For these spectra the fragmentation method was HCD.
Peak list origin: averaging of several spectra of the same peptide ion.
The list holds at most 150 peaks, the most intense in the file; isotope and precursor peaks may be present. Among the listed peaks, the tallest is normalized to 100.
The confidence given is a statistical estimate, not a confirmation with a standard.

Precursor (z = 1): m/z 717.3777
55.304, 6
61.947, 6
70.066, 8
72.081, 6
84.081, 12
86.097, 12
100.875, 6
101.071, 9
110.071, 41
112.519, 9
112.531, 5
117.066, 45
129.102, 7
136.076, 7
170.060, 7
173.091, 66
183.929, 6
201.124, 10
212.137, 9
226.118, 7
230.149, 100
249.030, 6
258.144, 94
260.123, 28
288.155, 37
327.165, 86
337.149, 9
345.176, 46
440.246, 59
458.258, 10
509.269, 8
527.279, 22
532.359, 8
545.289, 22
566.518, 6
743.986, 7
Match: S[Carbamidomethyl]LSLSPG
How sure: 99%
Modifications: carbamidomethylation on S1
Formula: C30H52N8O12
Calculated monoisotopic mass: 716.3705 Da
Explained intensity: 67%
Fragment assignments:
m/z 70.07: imm(P)
m/z 86.10: imm(L/I)
m/z 117.07: a1
m/z 173.09: y2
m/z 201.12: int. LS
m/z 230.15: a2
m/z 258.14: b2
m/z 260.12: y3
m/z 288.16: int. SLS
m/z 345.18: b3
m/z 440.25: b4-H2O
m/z 458.26: b4
m/z 527.28: b5-H2O
m/z 545.29: b5